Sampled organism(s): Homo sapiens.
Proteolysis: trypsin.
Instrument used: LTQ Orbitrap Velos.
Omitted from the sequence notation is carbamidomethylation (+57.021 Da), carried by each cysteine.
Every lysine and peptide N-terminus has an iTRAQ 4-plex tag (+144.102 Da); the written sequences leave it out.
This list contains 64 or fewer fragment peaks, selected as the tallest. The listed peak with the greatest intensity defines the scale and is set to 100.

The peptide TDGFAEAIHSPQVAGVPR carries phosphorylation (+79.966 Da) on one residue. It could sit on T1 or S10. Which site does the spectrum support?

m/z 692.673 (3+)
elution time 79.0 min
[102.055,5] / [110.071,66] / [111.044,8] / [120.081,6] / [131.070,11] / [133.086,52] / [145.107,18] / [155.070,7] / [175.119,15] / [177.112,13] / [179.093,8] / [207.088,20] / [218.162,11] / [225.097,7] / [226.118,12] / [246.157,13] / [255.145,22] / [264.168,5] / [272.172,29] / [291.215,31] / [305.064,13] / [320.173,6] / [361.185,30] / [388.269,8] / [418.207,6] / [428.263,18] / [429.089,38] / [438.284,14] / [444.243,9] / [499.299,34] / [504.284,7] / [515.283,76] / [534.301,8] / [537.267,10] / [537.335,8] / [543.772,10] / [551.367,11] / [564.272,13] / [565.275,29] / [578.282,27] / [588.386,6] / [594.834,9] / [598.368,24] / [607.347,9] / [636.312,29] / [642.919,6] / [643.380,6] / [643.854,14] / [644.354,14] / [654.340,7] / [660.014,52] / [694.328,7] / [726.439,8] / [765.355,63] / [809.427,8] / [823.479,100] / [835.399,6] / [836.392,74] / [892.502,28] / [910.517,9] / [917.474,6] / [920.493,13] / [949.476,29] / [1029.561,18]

The fragment evidence, b2 at 361.185, b6 at 765.355 and b7 at 836.392, agrees with S10 but not with T1. Site assignment: S10 (TDGFAEAIHS[Phospho]PQVAGVPR).

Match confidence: near certain, 99%
Peak assignments: 175.119 = y1, 272.172 = y2, 428.263 = y4, 499.299 = y5, 598.368 = y6, 823.479 = y8, 564.272 = y10 2+, 246.157 = b1, 361.185 = b2, 418.207 = b3, 565.275 = b4, 636.312 = b5, 765.355 = b6, 836.392 = b7, 949.476 = b8, 543.772 = b9 2+, 255.145 = y2-NH3, 892.502 = y9-H3PO4, 1029.561 = y10-H3PO4, 515.283 = y10-H3PO4 2+, 607.347 = y12-H3PO4 2+, 809.427 = y16-H3PO4 2+, 578.282 = b10-H3PO4 2+, 218.162 = a1, 660.014 = precursor-H3PO4 3+, 226.118 = PQ internal, 305.064 = HS[Phospho] internal, 102.055 = immonium E, 110.071 = immonium H, 120.081 = immonium F